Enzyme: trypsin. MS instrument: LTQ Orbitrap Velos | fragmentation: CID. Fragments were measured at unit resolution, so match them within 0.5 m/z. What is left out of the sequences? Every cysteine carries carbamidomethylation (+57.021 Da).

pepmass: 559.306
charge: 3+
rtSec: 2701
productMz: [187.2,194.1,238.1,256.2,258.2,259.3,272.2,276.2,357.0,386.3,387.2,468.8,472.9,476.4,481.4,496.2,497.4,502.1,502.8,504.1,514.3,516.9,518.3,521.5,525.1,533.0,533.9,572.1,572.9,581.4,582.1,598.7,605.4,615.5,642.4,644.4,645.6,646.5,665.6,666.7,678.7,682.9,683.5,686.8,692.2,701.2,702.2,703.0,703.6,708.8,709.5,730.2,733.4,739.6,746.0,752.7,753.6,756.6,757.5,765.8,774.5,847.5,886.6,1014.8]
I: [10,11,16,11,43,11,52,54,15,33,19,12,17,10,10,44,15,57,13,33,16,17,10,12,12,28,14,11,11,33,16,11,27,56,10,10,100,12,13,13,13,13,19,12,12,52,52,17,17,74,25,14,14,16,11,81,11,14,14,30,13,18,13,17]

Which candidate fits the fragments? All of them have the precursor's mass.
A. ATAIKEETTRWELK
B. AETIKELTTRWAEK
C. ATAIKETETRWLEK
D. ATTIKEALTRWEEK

D; ATTIKEALTRWEEK. Ion matches (b and y): 6 for A, 9 for B, 8 for C and 12 for D.

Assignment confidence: high, 99%
Fragment assignments: 645.6 [y10^2+], 752.7 [y12^2+], 502.1 [y12^3+], 276.2 [y2], 701.2 [b12^2+], 702.2 [y11^2+], 258.2 [b5^2+], 581.4 [y9^2+], 516.9 [y8^2+], 644.4 [b6], 481.4 [y7^2+]